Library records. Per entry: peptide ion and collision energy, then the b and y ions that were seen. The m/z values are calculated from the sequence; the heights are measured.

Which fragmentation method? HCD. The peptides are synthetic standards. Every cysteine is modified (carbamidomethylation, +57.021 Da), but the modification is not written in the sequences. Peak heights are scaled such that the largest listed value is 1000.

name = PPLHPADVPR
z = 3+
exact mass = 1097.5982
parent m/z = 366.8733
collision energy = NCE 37
Peak m/z height ion
1 371.240 1000 y3
2 654.357 990 y6
3 557.304 420 y5
4 272.172 390 y2
5 175.119 350 y1
6 486.267 270 y4
7 445.256 250 b4
8 308.197 140 b3
9 327.682 110 y6^2
10 195.113 70 b2
11 791.416 60 y7
12 396.212 40 y7^2
13 223.132 30 b4^2
14 364.690 10 b7^2

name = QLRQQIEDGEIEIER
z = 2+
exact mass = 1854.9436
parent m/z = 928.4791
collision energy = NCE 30
Peak m/z height ion
1 845.436 1000 y7
2 1011.522 900 b8
3 175.119 380 y1
4 417.246 190 y3
5 960.463 180 y8
6 659.372 170 y5
7 1089.506 160 y9
8 1681.839 140 b14
9 896.495 130 b7
10 1439.713 120 b12
11 1197.586 90 b10
12 599.297 80 b10^2
13 807.908 80 y13^2
14 1458.707 50 y12
15 546.288 40 y4
16 720.360 40 b12^2
17 864.450 40 y14^2
18 1202.590 40 y10
19 1330.649 40 y11
20 767.452 30 b6

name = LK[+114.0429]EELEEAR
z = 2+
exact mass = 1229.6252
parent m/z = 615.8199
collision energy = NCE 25
Peak m/z height ion
1 875.411 1000 y7
2 559.278 420 y8^2
3 356.229 220 b2
4 746.368 210 y6
5 246.156 120 y2
6 617.325 120 y5
7 504.241 110 y4
8 485.272 100 b3
9 375.199 70 y3
10 985.484 70 b7
11 614.314 50 b4
12 727.398 50 b5
13 175.119 40 y1
14 856.441 40 b6
15 1117.548 40 y8
16 1056.521 20 b8

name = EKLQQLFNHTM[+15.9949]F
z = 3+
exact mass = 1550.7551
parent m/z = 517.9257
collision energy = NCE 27
Peak m/z height ion
1 812.340 1000 y6
2 166.086 730 y1
3 665.271 490 y5
4 627.346 300 b5
5 693.845 240 b11^2
6 925.424 190 y7
7 551.228 140 y4
8 499.287 120 b4
9 620.328 110 b10^2
10 740.430 110 b6
11 371.229 90 b3
12 314.177 80 b5^2
13 406.673 80 y6^2
14 313.122 70 y2
15 414.169 60 y3
16 370.719 50 b6^2
17 258.145 40 b2
18 569.804 40 b9^2
19 1053.482 30 y8
20 711.864 20 y11^2
21 887.499 10 b7

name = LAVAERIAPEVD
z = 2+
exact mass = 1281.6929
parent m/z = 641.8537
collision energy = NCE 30
Peak m/z height ion
1 824.499 1000 b8
2 1050.594 660 b10
3 459.209 550 y4
4 185.128 320 b2
5 233.113 300 y2
6 999.511 250 y9
7 1098.579 180 y10
8 640.378 160 b6
9 753.462 130 b7
10 284.197 100 b3
11 928.473 80 y8
12 525.801 70 b10^2
13 134.045 60 y1
14 412.753 60 b8^2
15 530.246 60 y5
16 1169.616 60 y11
17 799.431 50 y7
18 355.234 20 b4
19 362.156 20 y3
20 461.279 20 b9^2
21 575.335 20 b11^2
22 1149.663 20 b11
23 921.552 10 b9